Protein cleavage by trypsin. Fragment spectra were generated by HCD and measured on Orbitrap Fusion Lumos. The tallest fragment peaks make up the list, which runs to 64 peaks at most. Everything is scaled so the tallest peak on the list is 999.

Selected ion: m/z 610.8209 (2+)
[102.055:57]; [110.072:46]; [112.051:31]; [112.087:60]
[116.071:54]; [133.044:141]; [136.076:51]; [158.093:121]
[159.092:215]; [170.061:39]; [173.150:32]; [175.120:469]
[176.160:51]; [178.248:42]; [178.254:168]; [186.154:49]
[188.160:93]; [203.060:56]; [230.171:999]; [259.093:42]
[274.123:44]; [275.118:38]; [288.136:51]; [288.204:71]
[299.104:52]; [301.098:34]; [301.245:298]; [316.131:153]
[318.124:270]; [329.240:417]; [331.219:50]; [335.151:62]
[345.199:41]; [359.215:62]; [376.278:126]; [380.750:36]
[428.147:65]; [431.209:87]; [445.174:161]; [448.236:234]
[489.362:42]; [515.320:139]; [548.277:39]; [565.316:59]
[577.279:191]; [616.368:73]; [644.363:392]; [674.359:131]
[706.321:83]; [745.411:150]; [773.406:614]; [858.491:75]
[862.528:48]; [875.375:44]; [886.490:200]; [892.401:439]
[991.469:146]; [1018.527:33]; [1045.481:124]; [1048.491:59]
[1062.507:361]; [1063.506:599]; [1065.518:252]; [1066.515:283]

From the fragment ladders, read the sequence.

Precursor m/z 610.8209, charge 2+, neutral mass 1219.627 Da.

Reading the y ions from the C-terminus, with water plus a proton (19.018) as the start:
y1 175.120: +156.102 = R
y2 335.151: +160.031 = C(+57.02)
y3 448.236: +113.085 = L/I
y4 577.279: +129.043 = E
y5 706.321: +129.042 = E
y6 892.401: +186.080 = W
Difference between MH+ and the last y ion: 328.23 = V with the terminal +229.16

Reading from the N-terminal end, the b series starts at a proton (1.007):
b1 329.240: +328.233 = V with the terminal +229.16
b2 515.320: +186.080 = W
b3 644.363: +129.043 = E
b4 773.406: +129.043 = E
b5 886.490: +113.084 = L/I
From the final b ion to the whole peptide (MH+ minus water): 316.13 = a gap, perhaps C(+57.02) + R

The assignment is (+229.16)-VWEELC(+57.02)R, and calculation gives its mass as 1219.622 Da. The ladders do not distinguish L from I.

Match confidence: firm
Assignments: 230.171: whole tag, 773.406: b4, 175.120: y1, 892.401: y6, 329.240: b1, 644.363: b3, 301.245: a1, 318.124: y2-NH3, 448.236: y3, 159.092: Imm-W, 886.490: b5, 577.279: y4, 445.174: int(WEE), 316.131: int(WE), 745.411: a4, 133.044: Imm-C(cam), 515.320: b2, 158.093: y1-NH3, 431.209: y3-NH3, 706.321: y5, 858.491: a5, 616.368: a3, 335.151: y2, 112.087: Imm-R-NH3, 102.055: Imm-E, 288.136: int(WE-CO), 875.375: y6-NH3, 274.123: int(LC(+57.02)), 259.093: int(EE)